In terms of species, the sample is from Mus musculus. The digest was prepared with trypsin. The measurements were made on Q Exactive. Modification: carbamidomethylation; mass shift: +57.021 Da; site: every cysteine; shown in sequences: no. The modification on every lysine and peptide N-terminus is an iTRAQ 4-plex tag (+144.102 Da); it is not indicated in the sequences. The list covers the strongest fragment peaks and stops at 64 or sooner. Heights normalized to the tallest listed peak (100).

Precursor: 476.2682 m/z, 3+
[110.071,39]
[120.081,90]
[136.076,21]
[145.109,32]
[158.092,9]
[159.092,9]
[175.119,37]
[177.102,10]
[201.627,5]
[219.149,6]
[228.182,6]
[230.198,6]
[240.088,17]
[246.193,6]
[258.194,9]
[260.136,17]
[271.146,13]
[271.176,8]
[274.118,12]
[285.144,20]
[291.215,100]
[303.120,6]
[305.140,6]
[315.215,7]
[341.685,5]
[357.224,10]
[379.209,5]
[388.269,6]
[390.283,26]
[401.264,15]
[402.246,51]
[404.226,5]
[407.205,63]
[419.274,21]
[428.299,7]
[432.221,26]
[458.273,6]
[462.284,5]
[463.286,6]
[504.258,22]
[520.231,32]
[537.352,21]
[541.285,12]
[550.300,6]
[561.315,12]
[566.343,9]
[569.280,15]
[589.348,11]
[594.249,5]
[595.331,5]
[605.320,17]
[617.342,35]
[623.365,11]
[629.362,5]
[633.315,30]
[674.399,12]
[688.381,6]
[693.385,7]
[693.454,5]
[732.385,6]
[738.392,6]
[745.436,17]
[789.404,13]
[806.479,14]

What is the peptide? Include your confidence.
{"ESAHLAISWLR": "very high"}

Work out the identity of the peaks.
{"immonium H": 110.07, "whole tag": 145.11, "y1-NH3": 158.09, "immonium W": 159.09, "y1": 175.12, "y2-NH3": 271.18, "b4(2+)": 285.14, "b5(2+)": 341.69, "a3": 404.23, "b3": 432.22, "a4": 541.29, "y4": 561.32, "b4": 569.28, "y5": 674.40, "y6": 745.44}

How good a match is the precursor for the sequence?
The computed m/z is 476.2690; the error is therefore -1.6 ppm.